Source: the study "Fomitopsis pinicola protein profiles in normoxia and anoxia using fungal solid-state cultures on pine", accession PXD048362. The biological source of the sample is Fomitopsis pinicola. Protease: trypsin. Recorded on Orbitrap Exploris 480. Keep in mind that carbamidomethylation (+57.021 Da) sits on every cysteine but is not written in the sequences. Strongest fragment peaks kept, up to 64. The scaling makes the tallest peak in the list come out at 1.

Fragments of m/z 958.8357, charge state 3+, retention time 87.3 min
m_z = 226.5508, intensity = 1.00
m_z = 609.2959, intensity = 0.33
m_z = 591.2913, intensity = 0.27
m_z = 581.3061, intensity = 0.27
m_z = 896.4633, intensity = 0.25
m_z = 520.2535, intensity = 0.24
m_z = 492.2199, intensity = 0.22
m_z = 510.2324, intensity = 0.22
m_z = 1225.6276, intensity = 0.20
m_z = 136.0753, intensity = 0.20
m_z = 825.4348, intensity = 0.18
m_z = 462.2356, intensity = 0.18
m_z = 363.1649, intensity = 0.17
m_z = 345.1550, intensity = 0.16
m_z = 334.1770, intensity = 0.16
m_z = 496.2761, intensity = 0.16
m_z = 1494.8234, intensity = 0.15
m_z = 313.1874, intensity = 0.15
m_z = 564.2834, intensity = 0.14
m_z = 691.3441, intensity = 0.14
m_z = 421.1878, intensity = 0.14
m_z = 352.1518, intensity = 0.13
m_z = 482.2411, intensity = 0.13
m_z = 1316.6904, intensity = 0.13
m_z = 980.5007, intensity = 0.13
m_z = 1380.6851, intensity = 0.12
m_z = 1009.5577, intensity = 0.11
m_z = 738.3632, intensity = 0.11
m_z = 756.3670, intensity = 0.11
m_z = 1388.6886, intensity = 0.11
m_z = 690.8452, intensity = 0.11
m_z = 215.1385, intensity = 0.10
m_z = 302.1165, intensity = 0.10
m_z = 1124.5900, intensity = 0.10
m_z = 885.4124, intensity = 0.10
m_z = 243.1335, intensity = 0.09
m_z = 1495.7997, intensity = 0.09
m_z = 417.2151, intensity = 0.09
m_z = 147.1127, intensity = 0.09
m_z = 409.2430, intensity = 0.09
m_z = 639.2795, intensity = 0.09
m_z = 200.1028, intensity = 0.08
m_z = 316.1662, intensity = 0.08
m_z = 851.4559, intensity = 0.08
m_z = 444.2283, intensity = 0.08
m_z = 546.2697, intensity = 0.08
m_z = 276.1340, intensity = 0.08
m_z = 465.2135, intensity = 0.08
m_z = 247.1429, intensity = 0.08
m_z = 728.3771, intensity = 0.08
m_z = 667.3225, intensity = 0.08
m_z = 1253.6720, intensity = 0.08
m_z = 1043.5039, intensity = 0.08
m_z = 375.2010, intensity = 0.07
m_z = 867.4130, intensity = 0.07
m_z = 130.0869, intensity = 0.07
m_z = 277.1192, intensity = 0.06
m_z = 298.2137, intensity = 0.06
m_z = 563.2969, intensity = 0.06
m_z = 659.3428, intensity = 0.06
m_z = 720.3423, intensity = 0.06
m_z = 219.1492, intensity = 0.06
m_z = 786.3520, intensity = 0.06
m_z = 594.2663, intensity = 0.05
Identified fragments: 215.1385 a2, 243.1335 b2, 482.2411 y8-NH3++, 690.8452 y12++, 691.3441 y12++ iso1, 851.4559 y7, 867.4130 y15-NH3++, 980.5007 y8, 1253.6720 b11, 1316.6904 y23++, 1380.6851 y12, 1494.8234 b13
Call: ELVDTPIRVTEIQPGM[Oxidation]VETEFSIVR (tentative, 60%) or none of these (tentative, 40%)
Measured neutral mass: 2873.485 Da